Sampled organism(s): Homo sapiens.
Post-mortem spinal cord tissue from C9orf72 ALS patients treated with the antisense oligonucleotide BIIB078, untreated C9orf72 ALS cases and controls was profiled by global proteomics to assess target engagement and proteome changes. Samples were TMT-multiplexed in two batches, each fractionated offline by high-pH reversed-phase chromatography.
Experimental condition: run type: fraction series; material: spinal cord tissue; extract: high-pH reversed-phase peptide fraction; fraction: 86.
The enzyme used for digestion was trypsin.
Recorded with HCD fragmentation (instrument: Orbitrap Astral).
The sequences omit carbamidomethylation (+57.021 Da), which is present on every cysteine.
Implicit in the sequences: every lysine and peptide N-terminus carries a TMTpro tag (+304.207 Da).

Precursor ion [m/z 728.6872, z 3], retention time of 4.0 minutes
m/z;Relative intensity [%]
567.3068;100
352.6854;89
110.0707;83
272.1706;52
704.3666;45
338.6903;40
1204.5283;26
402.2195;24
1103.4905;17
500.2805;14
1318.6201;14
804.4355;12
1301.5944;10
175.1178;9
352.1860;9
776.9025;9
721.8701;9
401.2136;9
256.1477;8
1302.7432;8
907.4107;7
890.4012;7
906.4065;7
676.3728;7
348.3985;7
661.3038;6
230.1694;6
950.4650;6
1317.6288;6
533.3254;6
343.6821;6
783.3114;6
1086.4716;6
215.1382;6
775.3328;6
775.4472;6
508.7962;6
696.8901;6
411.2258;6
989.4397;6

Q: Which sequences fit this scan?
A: FDHVITNM(ox)NNNYEPR
Certainty: very high, 99%
Lower-ranked matches: none in contention

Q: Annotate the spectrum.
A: 110.0707 = immonium H, 175.1178 = y1, 215.1382 = int(IT), 272.1706 = y2, 343.6821 = b3-H2O²⁺, 352.6854 = b3²⁺, 401.2136 = y3, 402.2195 = b4²⁺, 500.2805 = b6-H2O²⁺, 567.3068 = b2, 676.3728 = a3, 704.3666 = b3, 775.3328 = y6-NH3, 906.4065 = y7, 907.4107 = y7+i, 989.4397 = y8-CH4SO, 1204.5283 = y10-CH4SO

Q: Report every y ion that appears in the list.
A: y1, y2, y3 and y7.

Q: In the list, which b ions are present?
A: b2, b3 and b4.

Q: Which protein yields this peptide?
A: Complement C1q subcomponent subunit B (C1QB, P02746), residues 142 to 156.